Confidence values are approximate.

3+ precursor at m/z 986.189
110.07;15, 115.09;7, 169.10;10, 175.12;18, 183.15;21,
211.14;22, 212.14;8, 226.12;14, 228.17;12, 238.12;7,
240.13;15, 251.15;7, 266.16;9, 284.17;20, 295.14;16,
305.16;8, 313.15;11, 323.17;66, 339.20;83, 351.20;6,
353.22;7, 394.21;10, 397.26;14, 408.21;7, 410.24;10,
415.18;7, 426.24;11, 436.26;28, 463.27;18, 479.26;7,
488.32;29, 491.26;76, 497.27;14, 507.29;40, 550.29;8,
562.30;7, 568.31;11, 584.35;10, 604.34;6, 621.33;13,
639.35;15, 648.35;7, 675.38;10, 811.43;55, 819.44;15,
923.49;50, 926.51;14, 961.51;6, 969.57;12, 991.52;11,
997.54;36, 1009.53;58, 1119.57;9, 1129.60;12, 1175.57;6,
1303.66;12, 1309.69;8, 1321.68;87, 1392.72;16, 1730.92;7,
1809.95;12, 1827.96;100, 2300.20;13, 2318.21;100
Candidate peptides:
1. AAPLQSAPPQPAPPQLAPSQPTPTTDLHK [90%]
Modifications: none
Elemental formula: C132H210N36O41
Calculated mass: 2955.5454 Da
Intensity explained: 80%
Protein match: LOW QUALITY PROTEIN: tuberin-like (LOC126912562, A0A9R0E9I0)
Species: Spodoptera frugiperda
Observed mass: 2955.545 Da
Labelled peaks:
284.17  y2
397.26  y3
811.43  y7
1009.53  y9
1321.68  y12
1392.72  y13
1730.92  y16
1827.96  y17
2318.21  y22
240.13  b3
353.22  b4
568.31  b6
639.35  b7
961.51  b10
1129.60  b12
266.16  y2-H2O
991.52  y9-H2O
1119.57  y10-H2O
1303.66  y12-H2O
1809.95  y17-H2O
2300.20  y22-H2O
463.27  b5-H2O
550.29  b6-H2O
621.33  b7-H2O
115.09  a2
212.14  a3
169.10  int(AP)
183.15  int(PL-CO)
211.14  int(PL)
226.12  int(PQ)
251.15  int(LH)
295.14  int(PSQ-H2O)
313.15  int(PSQ)
323.17  int(PPQ)
339.20  int(PLQ)
394.21  int(APPQ)
410.24  int(APLQ)
415.18  int(PTTD)
426.24  int(PLQS)
436.26  int(PPQL)
491.26  int(PPQPA)
497.27  int(PLQSA)
507.29  int(PPQLA)
604.34  int(PAPPQL)
110.07  imm H

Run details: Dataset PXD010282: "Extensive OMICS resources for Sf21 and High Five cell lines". The study covers Spodoptera frugiperda and Trichoplusia ni. Experimental condition: strain: Sf21; material: cells; extract: tryptic peptides, high pH reversed-phase prefractionated; method: MaxQuant Andromeda peak list, HCD FTMS. Digestion: trypsin. Where isotope peaks gave a fragment's charge, it was converted to its singly charged m/z.